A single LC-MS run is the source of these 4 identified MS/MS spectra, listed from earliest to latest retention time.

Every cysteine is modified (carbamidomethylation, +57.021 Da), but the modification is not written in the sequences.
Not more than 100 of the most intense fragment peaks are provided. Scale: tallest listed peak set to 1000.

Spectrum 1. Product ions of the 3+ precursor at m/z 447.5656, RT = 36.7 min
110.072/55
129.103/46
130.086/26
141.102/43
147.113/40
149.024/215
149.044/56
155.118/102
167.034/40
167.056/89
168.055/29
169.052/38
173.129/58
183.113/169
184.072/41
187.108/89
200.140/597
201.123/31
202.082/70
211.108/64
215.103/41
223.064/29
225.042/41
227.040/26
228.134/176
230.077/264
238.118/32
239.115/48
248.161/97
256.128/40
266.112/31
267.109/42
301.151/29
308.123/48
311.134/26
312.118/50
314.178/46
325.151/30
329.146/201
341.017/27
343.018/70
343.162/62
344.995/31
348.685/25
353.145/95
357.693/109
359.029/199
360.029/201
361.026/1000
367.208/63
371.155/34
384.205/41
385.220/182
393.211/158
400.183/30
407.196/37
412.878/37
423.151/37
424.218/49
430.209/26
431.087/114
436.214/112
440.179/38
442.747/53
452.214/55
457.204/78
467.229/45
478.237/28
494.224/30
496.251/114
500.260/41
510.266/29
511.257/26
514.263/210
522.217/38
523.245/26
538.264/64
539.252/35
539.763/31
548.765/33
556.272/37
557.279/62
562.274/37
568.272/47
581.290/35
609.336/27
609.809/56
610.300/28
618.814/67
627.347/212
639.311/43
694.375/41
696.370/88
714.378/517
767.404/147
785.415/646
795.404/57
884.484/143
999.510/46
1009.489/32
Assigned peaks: 110.072: H immonium, 129.103: y1-H2O, 130.086: y1-NH3, 147.113: y1, 173.129: SL-CO internal, 183.113: SL-H2O internal, 187.108: DV-CO internal, 200.140: a2, 201.123: SL internal, 202.082: ND-CO internal, 211.108: b2-NH3, 215.103: DV internal, 228.134: b2, 230.077: ND internal, 239.115: HT internal, 248.161: y2, 267.109: EH internal, 314.178: y5++, 325.151: b3-NH3, 329.146: NDV internal, 343.162: LND internal, 348.685: y6-H2O++, 357.693: y6++, 367.208: y3-H2O, 384.205: y7-H2O++, 385.220: y3, 393.211: y7++, 400.183: NDVA internal, 440.179: b4-NH3, 442.747: y8++, 457.204: b4, 496.251: y4-H2O, 500.260: y9++, 514.263: y4, 538.264: b5-H2O, 548.765: y10-NH3++, 556.272: b5, 557.279: y10++, 609.336: y5-H2O, 627.347: y5, 696.370: y6-H2O, 714.378: y6, 767.404: y7-H2O, 785.415: y7, 884.484: y8, 999.510: y9
Peptide matches:
1. NLNDVASLEHTK, 0.99
Molecular formula: C56H93N17O21 | Calculated mass: 1339.6732 Da

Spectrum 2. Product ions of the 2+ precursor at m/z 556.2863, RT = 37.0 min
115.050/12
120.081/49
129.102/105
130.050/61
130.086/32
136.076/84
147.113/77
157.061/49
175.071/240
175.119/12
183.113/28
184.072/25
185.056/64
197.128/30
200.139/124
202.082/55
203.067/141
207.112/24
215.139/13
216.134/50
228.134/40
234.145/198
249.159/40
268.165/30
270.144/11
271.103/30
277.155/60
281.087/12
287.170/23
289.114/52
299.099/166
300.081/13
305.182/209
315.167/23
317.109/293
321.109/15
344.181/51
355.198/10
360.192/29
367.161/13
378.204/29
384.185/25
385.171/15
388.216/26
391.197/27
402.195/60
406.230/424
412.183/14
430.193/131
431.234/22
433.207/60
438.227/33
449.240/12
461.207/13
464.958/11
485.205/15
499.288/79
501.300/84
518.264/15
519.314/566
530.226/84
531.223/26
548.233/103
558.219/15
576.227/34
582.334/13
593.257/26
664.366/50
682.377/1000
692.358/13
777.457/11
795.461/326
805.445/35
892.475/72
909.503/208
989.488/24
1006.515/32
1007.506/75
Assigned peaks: 129.102: y1-H2O, 130.086: y1-NH3, 136.076: Y immonium, 147.113: y1, 175.071: a2, 184.072: SN-H2O internal, 185.056: b2-H2O, 197.128: LT-H2O internal, 200.139: NL-CO internal, 202.082: SN internal, 203.067: b2, 215.139: LT internal, 216.134: y2-H2O, 228.134: NL internal, 234.145: y2, 249.159: LY-CO internal, 277.155: LY internal, 287.170: y3-H2O, 289.114: a3, 299.099: b3-H2O, 300.081: b3-NH3, 305.182: y3, 315.167: SNL internal, 317.109: b3, 360.192: YLT-H2O internal, 378.204: YLT internal, 388.216: y4-H2O, 391.197: NLY internal, 402.195: a4, 406.230: y4, 412.183: b4-H2O, 430.193: b4, 449.240: YLTA internal, 501.300: y5-H2O, 519.314: y5, 576.227: b5-NH3, 593.257: b5, 664.366: y6-H2O, 682.377: y6, 777.457: y7-H2O, 795.461: y7, 892.475: y8-NH3, 909.503: y8
Peptide matches:
1. DSNLYLTASK, 0.99
Molecular formula: C48H78N12O18 | Calculated mass: 1110.5557 Da

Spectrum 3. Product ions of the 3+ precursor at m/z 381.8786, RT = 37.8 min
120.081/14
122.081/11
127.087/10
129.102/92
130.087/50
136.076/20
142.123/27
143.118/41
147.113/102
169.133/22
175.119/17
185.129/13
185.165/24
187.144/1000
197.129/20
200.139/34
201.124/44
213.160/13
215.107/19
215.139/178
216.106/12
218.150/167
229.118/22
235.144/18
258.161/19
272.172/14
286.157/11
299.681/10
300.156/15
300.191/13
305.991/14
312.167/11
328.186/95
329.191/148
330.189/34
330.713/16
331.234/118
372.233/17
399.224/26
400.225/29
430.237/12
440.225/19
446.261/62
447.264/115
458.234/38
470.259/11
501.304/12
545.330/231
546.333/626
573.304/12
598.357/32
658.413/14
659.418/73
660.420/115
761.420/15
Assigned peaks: 129.102: y1-H2O, 130.087: y1-NH3, 147.113: y1, 200.139: y2-H2O, 201.124: y2-NH3, 215.107: y4-H2O++, 218.150: y2, 299.681: b4++, 330.189: y6++, 598.357: b4
Peptide matches:
1. (carb)-WRVLVDNAK, 0.90
Molecular formula: C51H82N16O14 | Calculated mass: 1142.6196 Da

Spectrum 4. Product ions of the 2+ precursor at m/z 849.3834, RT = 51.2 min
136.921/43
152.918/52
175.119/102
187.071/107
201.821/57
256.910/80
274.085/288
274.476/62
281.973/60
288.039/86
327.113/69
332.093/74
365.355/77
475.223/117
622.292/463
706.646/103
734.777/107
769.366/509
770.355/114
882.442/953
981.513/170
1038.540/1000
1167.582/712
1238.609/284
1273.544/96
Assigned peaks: 175.119: y1, 187.071: EG internal, 332.093: b2, 475.223: y4, 622.292: y5, 769.366: y6, 882.442: y7, 981.513: y8, 1038.540: y9, 1167.582: y10, 1238.609: y11
Peptide matches:
1. (ac)-ECQAEGVLFFQGDR, 0.99
Molecular formula: C73H108N20O25S | Calculated mass: 1696.7515 Da

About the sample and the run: Sample source (organism): Homo sapiens. Fragmentation mode: HCD.